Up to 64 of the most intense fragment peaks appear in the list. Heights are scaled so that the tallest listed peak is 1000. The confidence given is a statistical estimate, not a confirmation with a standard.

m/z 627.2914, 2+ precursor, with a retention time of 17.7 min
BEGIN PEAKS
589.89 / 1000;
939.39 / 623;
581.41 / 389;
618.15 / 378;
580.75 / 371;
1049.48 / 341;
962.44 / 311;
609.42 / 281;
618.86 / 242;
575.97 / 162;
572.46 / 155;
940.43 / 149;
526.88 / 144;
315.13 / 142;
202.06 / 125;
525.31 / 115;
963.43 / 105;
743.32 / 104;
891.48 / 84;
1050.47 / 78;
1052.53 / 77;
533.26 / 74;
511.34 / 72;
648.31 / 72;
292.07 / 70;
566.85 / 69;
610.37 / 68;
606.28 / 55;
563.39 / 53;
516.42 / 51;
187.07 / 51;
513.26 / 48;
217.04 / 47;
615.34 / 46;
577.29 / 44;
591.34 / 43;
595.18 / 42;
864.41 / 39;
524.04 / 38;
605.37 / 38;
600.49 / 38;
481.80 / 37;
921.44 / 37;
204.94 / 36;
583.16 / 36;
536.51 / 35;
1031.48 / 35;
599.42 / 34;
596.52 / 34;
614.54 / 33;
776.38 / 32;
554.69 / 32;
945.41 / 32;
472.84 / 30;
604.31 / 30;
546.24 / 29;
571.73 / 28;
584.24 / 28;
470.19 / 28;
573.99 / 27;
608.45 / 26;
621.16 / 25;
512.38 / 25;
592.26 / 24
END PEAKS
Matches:
#1 SNLPVHQDASEG (99%)
Modifications: none; Chemical formula: C51H80N16O21; Calculated monoisotopic mass: 1252.5684 Da; Precursor error: -0.1 ppm; Explained intensity: 60%; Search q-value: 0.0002; Measured neutral mass: 1252.568 Da
Peak assignments: 187.07 -> y2-H2O, 202.06 -> b2, 204.94 -> y2, 292.07 -> y3, 315.13 -> b3, 470.19 -> y9++, 511.34 -> b5, 512.38 -> b5 isotope, 525.31 -> b10++, 526.88 -> y10++, 589.89 -> b11++, 606.28 -> y6, 618.15 -> parent-H2O++, 648.31 -> b6, 743.32 -> y7, 776.38 -> b7, 891.48 -> b8, 921.44 -> y9-H2O, 939.39 -> y9, 940.43 -> y9 isotope, 945.41 -> b9-NH3, 962.44 -> b9, 963.43 -> b9 isotope, 1031.48 -> b10-H2O, 1049.48 -> b10, 1050.47 -> b10 isotope, 1052.53 -> y10

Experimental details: Experimental condition: run type: standard; material: synthetic tryptic peptide pool. MS instrument: Orbitrap Fusion ETD | fragmentation: CID. Fragment masses are of low resolution, good to about 0.5 m/z. The peptides are synthetic standards.